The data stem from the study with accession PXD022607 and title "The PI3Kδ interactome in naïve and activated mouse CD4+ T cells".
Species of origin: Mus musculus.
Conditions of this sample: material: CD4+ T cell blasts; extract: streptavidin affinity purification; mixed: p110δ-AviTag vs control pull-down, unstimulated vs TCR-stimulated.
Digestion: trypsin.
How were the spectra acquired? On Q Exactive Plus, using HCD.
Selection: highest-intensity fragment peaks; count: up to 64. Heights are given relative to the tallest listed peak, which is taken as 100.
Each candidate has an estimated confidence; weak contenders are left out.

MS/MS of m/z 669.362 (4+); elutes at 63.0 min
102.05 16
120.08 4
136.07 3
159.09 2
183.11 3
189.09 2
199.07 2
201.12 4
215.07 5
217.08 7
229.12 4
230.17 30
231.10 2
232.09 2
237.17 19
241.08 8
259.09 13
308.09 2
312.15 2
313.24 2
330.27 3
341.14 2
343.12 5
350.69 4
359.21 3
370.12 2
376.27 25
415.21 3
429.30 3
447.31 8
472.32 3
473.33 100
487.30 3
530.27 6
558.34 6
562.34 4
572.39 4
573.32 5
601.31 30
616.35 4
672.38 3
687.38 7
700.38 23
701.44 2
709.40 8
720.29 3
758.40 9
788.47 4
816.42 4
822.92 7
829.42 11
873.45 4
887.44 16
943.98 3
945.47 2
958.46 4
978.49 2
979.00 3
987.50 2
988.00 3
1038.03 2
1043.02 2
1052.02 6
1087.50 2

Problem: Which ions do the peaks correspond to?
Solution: [(376.27, "y1 +K[+229.1629]"), (473.33, "y2 +P"), (237.17, "y2^2"), (572.39, "y3 +V"), (701.44, "y4 +E"), (788.47, "y5 +S"), (359.21, "b1 +[+229.1629]-E"), (530.27, "b4 +GGG"), (601.31, "b5 +A"), (700.38, "b6 +V"), (829.42, "b7 +E"), (958.46, "b8 +E"), (1087.50, "b9 +E"), (758.40, "b11^2 +AK[+229.1629]"), (822.92, "b12^2 +E"), (887.44, "b13^2 +E"), (943.98, "b14^2 +I"), (987.50, "b15^2 +S"), (1052.02, "b16^2 +E"), (978.49, "b15-H2O^2"), (979.00, "b15-NH3^2"), (1043.02, "b16-H2O^2"), (573.32, "a5"), (672.38, "a6"), (183.11, "int(IS-H2O)"), (189.09, "int(SE-CO)"), (199.07, "int(SE-H2O)"), (201.12, "int(IS)"), (217.08, "int(SE)"), (229.12, "int(VE)"), (231.10, "int(EE-CO)"), (241.08, "int(EE-H2O)"), (259.09, "int(EE)"), (429.30, "int(AK[+229.1629])"), (487.30, "int(K[+229.1629]E)"), (558.34, "int(EAK[+229.1629])"), (616.35, "int(K[+229.1629]EE)"), (687.38, "int(EEAK[+229.1629])"), (102.05, "E immonium"), (230.17, "whole tag"), (988.00, "b15^2 iso1")]

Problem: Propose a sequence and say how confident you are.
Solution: {"[+229.1629]-EGGGAVEEEAK[+229.1629]EEISEVPK[+229.1629]": "secure"}